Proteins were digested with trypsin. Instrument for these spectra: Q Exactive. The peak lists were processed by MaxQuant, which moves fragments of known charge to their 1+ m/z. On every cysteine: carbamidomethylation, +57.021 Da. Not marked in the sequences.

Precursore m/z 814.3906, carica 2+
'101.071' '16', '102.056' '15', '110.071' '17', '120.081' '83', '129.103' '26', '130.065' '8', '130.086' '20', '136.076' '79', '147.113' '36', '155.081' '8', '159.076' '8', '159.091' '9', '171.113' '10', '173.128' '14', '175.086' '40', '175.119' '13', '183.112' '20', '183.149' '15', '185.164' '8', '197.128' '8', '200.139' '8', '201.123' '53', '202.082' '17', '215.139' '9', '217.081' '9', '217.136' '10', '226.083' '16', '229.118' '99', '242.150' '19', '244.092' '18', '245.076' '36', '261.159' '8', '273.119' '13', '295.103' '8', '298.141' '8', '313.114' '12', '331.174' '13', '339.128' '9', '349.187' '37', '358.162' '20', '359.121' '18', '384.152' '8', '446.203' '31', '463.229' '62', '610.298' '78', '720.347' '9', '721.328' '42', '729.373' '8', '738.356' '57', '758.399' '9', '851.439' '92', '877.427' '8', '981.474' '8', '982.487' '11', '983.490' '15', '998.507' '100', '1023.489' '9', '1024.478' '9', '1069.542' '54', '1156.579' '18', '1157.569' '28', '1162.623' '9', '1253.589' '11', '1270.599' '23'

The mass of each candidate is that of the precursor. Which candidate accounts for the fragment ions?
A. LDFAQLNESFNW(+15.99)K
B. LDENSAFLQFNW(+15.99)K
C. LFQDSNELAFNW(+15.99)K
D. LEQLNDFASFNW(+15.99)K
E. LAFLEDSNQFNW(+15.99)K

B fits best.

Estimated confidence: 0.90
Annotated peaks: 101.071 is immonium Q, 102.056 is immonium E, 120.081 is immonium F, 129.103 is y1-H2O, 130.086 is y1-NH3, 147.113 is y1, 159.076 is internal SA, 159.091 is immonium W, 201.123 is a2, 202.082 is internal NS, 217.081 is internal DE-CO, 226.083 is internal EN-H2O, 229.118 is b2, 242.150 is internal LQ, 244.092 is internal EN, 245.076 is internal DE, 261.159 is internal FL, 273.119 is internal NSA, 331.174 is y2-H2O, 349.187 is y2, 358.162 is b3, 359.121 is internal DEN, 446.203 is y3-NH3, 463.229 is y3, 610.298 is y4, 721.328 is y5-NH3, 738.356 is y5, 851.439 is y6, 981.474 is y7-NH3, 998.507 is y7, 1069.542 is y8, 1156.579 is y9, 1253.589 is y10-NH3